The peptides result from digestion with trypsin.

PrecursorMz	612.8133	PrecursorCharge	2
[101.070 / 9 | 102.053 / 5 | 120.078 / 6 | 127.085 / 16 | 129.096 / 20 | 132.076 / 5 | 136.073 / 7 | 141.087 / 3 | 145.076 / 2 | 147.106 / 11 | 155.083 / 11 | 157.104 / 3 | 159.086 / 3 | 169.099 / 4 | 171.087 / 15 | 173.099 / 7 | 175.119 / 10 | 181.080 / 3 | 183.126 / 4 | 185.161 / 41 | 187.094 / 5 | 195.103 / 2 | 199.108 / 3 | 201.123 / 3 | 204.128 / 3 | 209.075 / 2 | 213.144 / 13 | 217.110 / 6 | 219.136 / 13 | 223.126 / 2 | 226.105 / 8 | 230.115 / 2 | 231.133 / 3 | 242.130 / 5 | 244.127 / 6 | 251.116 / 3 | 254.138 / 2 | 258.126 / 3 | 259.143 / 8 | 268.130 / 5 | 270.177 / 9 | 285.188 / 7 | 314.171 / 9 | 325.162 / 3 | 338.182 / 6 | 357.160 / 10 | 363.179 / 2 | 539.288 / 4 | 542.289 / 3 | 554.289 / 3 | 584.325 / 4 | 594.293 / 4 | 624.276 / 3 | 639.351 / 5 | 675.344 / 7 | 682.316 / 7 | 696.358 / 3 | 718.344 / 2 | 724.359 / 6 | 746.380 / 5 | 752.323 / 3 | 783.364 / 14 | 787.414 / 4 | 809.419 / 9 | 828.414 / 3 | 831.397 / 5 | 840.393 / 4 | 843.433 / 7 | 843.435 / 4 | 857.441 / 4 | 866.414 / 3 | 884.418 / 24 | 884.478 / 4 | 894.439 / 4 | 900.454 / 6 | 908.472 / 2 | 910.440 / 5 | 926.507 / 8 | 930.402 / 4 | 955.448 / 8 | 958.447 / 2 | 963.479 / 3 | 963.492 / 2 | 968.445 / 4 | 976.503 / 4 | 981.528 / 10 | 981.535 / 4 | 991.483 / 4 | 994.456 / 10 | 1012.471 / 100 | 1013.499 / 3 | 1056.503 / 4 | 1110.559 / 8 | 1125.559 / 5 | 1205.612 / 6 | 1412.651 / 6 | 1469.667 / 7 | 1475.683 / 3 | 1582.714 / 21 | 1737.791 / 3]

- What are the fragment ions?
  175.119: y1 +R, 338.182: y2 +Y, 682.316: y5 +TNE, 783.364: y6 +T, 884.418: y7 +T, 955.448: y8 +A, 1012.471: y9 +G, 1125.559: y10 +I, 994.456: y9-H2O, 230.115: int GAT

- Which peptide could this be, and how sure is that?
  VIGATTTNEYR (confidence 99%)

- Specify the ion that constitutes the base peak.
  m/z 1012.471 is assigned as y9, that is, the last 9 residues (GATTTNEYR), charge 1+.

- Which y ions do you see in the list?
  y1, y2, y5, y6, y7, y8, y9 and y10.

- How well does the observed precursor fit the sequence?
  Calc. m/z 612.8146, error -2.1 ppm.

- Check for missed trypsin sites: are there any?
  Zero missed sites.